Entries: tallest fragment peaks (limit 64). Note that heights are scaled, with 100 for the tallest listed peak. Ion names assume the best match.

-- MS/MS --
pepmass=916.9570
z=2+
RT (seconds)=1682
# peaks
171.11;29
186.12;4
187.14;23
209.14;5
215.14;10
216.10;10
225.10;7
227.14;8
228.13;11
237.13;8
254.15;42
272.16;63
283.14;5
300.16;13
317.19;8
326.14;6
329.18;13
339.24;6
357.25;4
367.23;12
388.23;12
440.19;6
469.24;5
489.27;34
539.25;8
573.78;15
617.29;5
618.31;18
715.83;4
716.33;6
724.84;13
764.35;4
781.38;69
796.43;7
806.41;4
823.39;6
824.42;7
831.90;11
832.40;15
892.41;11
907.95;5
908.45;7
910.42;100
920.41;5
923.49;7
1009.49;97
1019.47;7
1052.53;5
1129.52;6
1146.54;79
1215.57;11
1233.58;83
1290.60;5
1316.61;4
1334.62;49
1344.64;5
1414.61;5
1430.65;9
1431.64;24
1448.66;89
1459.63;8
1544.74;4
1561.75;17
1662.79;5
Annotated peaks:
- y2+, 317.19
- y3+, 388.23
- y4+, 489.27
- y5+, 618.31
- y6+, 781.38
- y7+, 910.42
- y8+, 1009.49
- y9+, 1146.54
- y9++, 573.78
- y10+, 1233.58
- y10++, 617.29
- y11+, 1334.62
- y12+, 1448.66
- y12++, 724.84
- y13+, 1561.75
- y14+, 1662.79
- y14++, 831.90
- b2+, 171.11
- b3+, 272.16
- b8+, 824.42
- b9+, 923.49
- b10+, 1052.53
- b12+, 1344.64
- y1-NH3+, 186.12
- y2-NH3+, 300.16
- y6-NH3+, 764.35
- y7-H2O+, 892.41
- y9-NH3+, 1129.52
- y10-H2O+, 1215.57
- y11-H2O+, 1316.61
- y12-H2O+, 1430.65
- y12-NH3+, 1431.64
- y12-H2O++, 715.83
- y12-NH3++, 716.33
- y13-NH3+, 1544.74
- y14-NH3++, 823.39
- b3-H2O+, 254.15
- b4-H2O+, 367.23
- b8-H2O+, 806.41
- a8+, 796.43
- precursor-H2O++, 907.95
- precursor-NH3++, 908.45
- internal IT-CO, 187.14
- internal HV-CO, 209.14
- internal IT, 215.14
- internal NT, 216.10
- internal SH, 225.10
- internal IN, 228.13
- internal HV, 237.13
- internal TSH, 326.14
- internal TIN, 329.18
- internal NTSH, 440.19
- y14++ isotope, 832.40
Call: GITINTSHVEYETANR(me2)
Assignment confidence: highly likely, 90%
Other possibilities: none close
Modified residues: dimethylation on R16
Precursor mass error: -3.8 ppm
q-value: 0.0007
Protein: Elongation factor Tu (tuf, A5FIJ9)
Order taken from the database: G1-I2, N15-R16

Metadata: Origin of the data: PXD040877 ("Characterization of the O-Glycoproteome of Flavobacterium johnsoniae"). Origin (species): Flavobacterium johnsoniae UW101. Recorded for this sample: strain: UW101; material: soluble fraction; extract: SDS-PAGE gel bands, trypsin digest. The protein sample was treated with trypsin for digestion. The mass spectrometer used for acquisition was Orbitrap Fusion Lumos.